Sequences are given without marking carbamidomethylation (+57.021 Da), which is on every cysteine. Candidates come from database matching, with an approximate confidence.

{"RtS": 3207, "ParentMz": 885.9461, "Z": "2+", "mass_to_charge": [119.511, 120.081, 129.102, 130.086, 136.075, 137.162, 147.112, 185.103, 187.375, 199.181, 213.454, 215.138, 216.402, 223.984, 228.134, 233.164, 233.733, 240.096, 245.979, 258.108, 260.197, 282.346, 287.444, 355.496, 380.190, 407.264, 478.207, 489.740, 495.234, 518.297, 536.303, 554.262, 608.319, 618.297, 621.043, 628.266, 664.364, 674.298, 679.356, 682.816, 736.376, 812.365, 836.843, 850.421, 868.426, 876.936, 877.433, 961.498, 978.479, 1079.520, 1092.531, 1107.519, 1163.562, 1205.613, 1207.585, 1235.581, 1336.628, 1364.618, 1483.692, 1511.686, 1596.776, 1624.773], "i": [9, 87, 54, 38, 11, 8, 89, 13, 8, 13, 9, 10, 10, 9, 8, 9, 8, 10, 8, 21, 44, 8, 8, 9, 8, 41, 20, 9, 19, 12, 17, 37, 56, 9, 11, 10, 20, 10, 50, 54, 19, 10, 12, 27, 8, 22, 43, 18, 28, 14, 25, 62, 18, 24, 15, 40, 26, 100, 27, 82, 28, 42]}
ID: (+27.99)-RFYLAGNQEQEFLK
Conf.: 85%
Modified residues: formylation on the N-terminus | Molecular formula: C81H119N21O24 | Theoretical neutral mass: 1769.8737 Da | Precursor mass error: +2.2 ppm | Explained intensity: 85% | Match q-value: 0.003 | Order not shown by the fragments: F2-Y3
Peak labels:
ion	m/z
y1	147.112
y2	260.197
y3	407.264
y4	536.303
y5	664.364
y9	1092.531
y10	1163.562
b1	185.103
b3	495.234
b4	608.319
b5	679.356
b6	736.376
b7	850.421
b8	978.479
b8^2	489.740
b9	1107.519
b9^2	554.262
b10	1235.581
b10^2	618.297
b11	1364.618
b11^2	682.816
b12	1511.686
b13	1624.773
y1-H2O	129.102
y1-NH3	130.086
y4-H2O	518.297
b3-NH3	478.207
b11-NH3^2	674.298
a9	1079.520
a10	1207.585
a11	1336.628
a12	1483.692
a13	1596.776
precursor-H2O^2	876.936
precursor-NH3^2	877.433
internal QE-H2O	240.096
internal QE	258.108
imm(F)	120.081
imm(Y)	136.075

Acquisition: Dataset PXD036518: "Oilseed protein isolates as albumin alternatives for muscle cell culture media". Experimental condition: organism: Glycine max; material: soybean protein isolate; extract: alkaline extraction, acid precipitation, soluble at pH 7.2, ultrafiltration 3 kDa. For digestion, trypsin was used. These are HCD spectra acquired on Orbitrap Exploris 480.